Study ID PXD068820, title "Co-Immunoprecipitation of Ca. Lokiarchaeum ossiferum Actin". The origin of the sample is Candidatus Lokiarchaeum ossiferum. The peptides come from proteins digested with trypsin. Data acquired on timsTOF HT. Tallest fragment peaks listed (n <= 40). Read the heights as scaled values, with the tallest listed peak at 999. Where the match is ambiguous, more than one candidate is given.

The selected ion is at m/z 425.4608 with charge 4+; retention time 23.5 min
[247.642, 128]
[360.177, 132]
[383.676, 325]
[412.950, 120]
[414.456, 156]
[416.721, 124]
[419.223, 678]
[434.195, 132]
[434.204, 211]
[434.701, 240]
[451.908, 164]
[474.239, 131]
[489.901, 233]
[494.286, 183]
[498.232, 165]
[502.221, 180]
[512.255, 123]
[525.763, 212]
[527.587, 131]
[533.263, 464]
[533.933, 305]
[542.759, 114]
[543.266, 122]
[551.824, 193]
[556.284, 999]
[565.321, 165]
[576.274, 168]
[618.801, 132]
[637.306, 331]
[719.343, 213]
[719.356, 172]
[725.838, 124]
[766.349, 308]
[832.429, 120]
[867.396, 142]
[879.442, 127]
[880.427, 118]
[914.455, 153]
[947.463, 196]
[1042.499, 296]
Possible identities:
1. TEDRLHDLYHANSK 99%
Theoretical neutral mass: 1697.8121 Da
Source protein: Serine hydroxymethyltransferase (glyA, A0ABY6HW69)
Position in protein: 243-256
Observed mass: 1697.814 Da
Residues the ladder does not order: E2-D3, A11-K14
Identified fragments:
360.177 y6²⁺
416.721 y7²⁺
419.223 y4
434.204 b7²⁺
451.908 y11³⁺
474.239 y8²⁺
502.221 b4
533.263 y13³⁺
542.759 y9²⁺
543.266 y9²⁺ isotope
556.284 y5
719.343 y6
832.429 y7
867.396 b7
947.463 y8